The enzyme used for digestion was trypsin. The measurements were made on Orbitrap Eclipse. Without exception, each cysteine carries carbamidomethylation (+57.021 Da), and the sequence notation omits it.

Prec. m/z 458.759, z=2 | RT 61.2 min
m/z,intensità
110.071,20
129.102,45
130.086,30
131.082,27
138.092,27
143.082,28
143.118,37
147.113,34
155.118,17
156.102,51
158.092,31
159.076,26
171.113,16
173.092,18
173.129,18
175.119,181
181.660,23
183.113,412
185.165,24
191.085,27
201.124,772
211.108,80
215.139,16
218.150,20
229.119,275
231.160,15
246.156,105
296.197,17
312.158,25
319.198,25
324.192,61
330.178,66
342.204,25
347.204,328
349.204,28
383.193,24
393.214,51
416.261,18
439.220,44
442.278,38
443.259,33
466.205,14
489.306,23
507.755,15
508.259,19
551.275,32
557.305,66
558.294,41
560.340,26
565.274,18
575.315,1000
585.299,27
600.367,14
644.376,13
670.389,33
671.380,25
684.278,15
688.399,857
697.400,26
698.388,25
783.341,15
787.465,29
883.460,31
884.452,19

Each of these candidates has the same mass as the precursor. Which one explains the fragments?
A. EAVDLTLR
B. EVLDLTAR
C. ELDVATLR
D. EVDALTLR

The answer is B. Matched fragment ions of the b and y series: 2 for A, 8 for B, 2 for C and 4 for D.

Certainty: 99%
Identified fragments: y5 575.315 | y6 688.399 | a2 201.124 | y3 347.204 | b2 229.119 | y1 175.119 | y2 246.156 | b2-H2O 211.108 | y5-H2O 557.305 | y3-NH3 330.178 | b3-H2O 324.192 | b4-H2O 439.220 | y5-NH3 558.294 | y4-H2O 442.278 | y4-NH3 443.259 | y6-H2O 670.389 | y1-NH3 158.092 | y7 787.465 | y6-NH3 671.380 | b3 342.204 | TA internal 173.092 | LT internal 215.139
Probably co-isolated: TGLSMGEHAAVTAK/3 at m/z 458.23, with y1 147.113 | b2 159.076 | y2 218.150 | y3 319.198 | y5 489.306 | y6 560.340 | y7 697.400 | y9 883.460